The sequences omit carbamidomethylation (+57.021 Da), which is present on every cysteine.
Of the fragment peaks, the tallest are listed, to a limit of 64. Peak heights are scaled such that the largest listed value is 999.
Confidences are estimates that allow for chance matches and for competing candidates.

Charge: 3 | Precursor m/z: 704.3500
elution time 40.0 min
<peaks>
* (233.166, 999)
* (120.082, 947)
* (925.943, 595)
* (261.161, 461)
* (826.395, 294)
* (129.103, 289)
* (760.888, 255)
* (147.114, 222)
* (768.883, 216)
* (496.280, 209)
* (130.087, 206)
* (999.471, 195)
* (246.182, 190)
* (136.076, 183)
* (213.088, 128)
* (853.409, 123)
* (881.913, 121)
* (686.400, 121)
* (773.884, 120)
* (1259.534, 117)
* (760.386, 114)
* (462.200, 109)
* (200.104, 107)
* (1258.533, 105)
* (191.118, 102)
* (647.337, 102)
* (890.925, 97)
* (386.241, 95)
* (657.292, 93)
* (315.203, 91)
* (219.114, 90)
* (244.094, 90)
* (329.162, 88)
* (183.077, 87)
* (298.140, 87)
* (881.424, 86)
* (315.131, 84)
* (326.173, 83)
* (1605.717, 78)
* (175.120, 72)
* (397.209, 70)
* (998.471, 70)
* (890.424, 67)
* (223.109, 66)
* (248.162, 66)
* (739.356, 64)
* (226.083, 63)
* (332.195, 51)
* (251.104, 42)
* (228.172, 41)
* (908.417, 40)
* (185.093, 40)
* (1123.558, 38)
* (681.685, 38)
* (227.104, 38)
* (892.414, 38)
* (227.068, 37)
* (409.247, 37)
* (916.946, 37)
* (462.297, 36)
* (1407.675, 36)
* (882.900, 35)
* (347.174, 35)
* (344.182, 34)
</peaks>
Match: IFAQDENGIN(deam)RPVCSYVK (probable, 90%) or IFAQDEN(deam)GINRPVCSYVK (outside chance, 5%)
The fragments leave the site open.
Formula: C92H143N25O30S | Mass error: +6.1 ppm | Protein match: Centrosomal protein of 76 kDa (CEP76, Q8TAP6) | Precursor neutral mass: 2110.028 Da | Order taken from the database: E6-N7, G8-I9, N10-C14
Fragment annotation, taking the likeliest candidate: 120.082 imm. F, 129.103 y1-H2O, 130.087 y1-NH3, 136.076 imm. Y, 147.114 y1, 191.118 internal FA-CO, 200.104 internal AQ, 219.114 internal FA, 223.109 internal SY-CO, 228.172 y2-H2O, 233.166 a2, 244.094 internal QD, 246.182 y2, 251.104 internal SY, 261.161 b2, 315.131 internal AQD, 332.195 b3, 347.174 internal FAQ, 409.247 y3, 462.200 internal FAQD, 496.280 y4, 647.337 y11 2+, 768.883 y13 2+, 826.395 y14 2+, 881.424 y15-H2O 2+, 881.913 y15-NH3 2+, 890.424 y15 2+, 890.925 y15 2+ 13C, 916.946 y16-H2O 2+, 925.943 y16 2+, 999.471 y17 2+, 1123.558 y9

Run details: The material is from Homo sapiens. The peptides come from proteins digested with trypsin. The data were collected using HCD fragmentation.